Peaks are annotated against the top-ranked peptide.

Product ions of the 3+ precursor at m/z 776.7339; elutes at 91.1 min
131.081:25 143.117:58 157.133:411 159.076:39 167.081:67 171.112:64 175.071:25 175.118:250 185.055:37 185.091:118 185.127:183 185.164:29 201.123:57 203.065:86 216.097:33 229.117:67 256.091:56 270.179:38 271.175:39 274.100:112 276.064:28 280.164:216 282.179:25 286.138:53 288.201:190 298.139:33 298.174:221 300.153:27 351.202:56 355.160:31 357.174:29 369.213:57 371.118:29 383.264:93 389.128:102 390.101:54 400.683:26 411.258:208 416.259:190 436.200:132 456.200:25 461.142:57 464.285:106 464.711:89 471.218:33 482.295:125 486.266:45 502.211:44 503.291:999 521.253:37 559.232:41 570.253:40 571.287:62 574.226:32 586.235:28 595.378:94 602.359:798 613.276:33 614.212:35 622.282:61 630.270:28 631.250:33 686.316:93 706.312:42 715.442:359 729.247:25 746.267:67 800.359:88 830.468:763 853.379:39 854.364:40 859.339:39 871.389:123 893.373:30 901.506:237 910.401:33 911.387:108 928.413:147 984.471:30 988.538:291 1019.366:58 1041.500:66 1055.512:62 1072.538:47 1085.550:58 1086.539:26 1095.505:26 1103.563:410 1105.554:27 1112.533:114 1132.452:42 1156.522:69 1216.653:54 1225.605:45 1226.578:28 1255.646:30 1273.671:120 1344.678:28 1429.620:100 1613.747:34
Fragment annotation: [(175.118, "y1 +R"), (288.201, "y2 +L"), (416.259, "y3 +Q"), (503.291, "y4 +S"), (602.359, "y5 +V"), (715.442, "y6 +L"), (830.468, "y7 +D"), (901.506, "y8 +A"), (988.538, "y9 +S"), (1103.563, "y10 +D"), (1216.653, "y11 +L"), (1273.671, "y12 +G"), (1072.538, "y20++"), (185.127, "b2 +AI"), (282.179, "b3 +P"), (369.213, "b4 +S"), (482.295, "b5 +I"), (595.378, "b6 +I"), (984.471, "b9 +C(cam)DN"), (1055.512, "b10 +A"), (1112.533, "b11 +G"), (1613.747, "b16"), (271.175, "y2-NH3"), (486.266, "y4-NH3"), (1085.550, "y10-H2O"), (1086.539, "y10-NH3"), (1255.646, "y12-H2O"), (351.202, "b4-H2O"), (464.285, "b5-H2O"), (1095.505, "b11-NH3"), (157.133, "a2"), (131.081, "int SA-CO"), (143.117, "int GL-CO"), (159.076, "int SA"), (167.081, "int PS-H2O"), (171.112, "int GL"), (175.071, "int DS-CO"), (185.055, "int DS-H2O"), (185.091, "int PS"), (201.123, "int SI"), (203.065, "int DS"), (216.097, "int SQ"), (229.117, "int LD"), (256.091, "int DSA-H2O"), (274.100, "int DSA"), (276.064, "int C(cam)D"), (280.164, "int IPS-H2O"), (286.138, "int GLD"), (298.174, "int IPS"), (300.153, "int ADL"), (357.174, "int AGLD"), (389.128, "int DSAD"), (411.258, "int IPSI"), (461.142, "int C(cam)DNA"), (571.287, "int PSIIC(cam)"), (686.316, "int PSIIC(cam)D")]
Proposed sequence: AIPSIIC(cam)DNAGLDSADLVSQLR, probability 99%
Modifications: carbamidomethylation on C7; Elemental formula: C98H166N28O35S; Theoretical neutral mass: 2327.1791 Da; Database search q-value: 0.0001; Residues the ladder does not order: A1-I2, C7-N9

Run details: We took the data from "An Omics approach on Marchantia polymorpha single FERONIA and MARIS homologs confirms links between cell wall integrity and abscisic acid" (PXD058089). Source species: Marchantia polymorpha. Sample details: run type: fraction series; material: thallus with rhizoids; pooled conditions: Tak-1, Tak-2, Mpfer-1, Mpmri-1; extract: strong cation exchange fractionation; fraction: SCX fraction 5. Proteolysis was carried out with trypsin. Acquired on Q Exactive Plus with HCD.